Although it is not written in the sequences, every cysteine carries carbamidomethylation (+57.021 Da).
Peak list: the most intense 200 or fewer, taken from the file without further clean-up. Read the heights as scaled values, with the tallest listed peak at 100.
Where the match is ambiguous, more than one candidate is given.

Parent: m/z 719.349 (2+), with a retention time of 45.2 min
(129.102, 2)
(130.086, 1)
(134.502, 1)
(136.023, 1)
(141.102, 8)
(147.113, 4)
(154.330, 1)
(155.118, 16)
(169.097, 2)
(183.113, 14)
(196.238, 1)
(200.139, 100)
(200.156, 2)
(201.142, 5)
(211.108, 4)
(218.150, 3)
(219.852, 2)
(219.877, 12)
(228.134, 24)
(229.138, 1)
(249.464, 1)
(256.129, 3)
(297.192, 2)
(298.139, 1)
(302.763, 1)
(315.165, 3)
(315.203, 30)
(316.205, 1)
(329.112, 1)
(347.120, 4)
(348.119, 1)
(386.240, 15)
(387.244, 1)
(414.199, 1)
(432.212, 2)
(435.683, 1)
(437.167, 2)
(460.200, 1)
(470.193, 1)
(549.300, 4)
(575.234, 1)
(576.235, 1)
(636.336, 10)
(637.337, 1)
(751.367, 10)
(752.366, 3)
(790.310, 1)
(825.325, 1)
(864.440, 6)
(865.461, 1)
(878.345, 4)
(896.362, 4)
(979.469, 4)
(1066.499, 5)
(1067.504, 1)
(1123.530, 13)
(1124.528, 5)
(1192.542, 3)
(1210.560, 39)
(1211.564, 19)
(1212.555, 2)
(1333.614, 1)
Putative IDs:
#1 NISGSDIDSYAPAK [very strong]
Modified residues: none; Molecular formula: C61H96N16O24; Theoretical neutral mass: 1436.6783 Da; Backbone bonds with an ion: 12 of 13; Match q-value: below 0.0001; Source protein: Flightin (fln, P35554); Protein positions: 137-150; Species: Drosophila melanogaster
Fragment matches: 147.113: y1+ | 218.150: y2+ | 315.203: y3+ | 386.240: y4+ | 549.300: y5+ | 636.336: y6+ | 751.367: y7+ | 864.440: y8+ | 979.469: y9+ | 1066.499: y10+ | 1123.530: y11+ | 1210.560: y12+ | 228.134: b2+ | 315.165: b3+ | 129.102: y1-H2O+ | 130.086: y1-NH3+ | 297.192: y3-H2O+ | 1192.542: y12-H2O+ | 211.108: b2-NH3+ | 298.139: b3-NH3+ | 200.139: a2+ | 141.102: int(AP-CO) | 169.097: int(AP) | 347.120: int(SGSD) | 437.167: int(DSYA) | 201.142: a2+ iso1 | 229.138: b2+ iso1 | 316.205: y3+ iso1 | 387.244: y4+ iso1 | 637.337: y6+ iso1 | 752.366: y7+ iso1 | 1067.504: y10+ iso1 | 1124.528: y11+ iso1 | 1211.564: y12+ iso1

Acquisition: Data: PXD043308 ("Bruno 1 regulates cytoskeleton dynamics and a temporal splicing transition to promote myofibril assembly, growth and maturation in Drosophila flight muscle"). organism=Drosophila melanogaster. Conditions of this sample: material: flight muscle. The protease here was trypsin. The peptide ions were fragmented by HCD; the mass spectrometer was Q Exactive HF.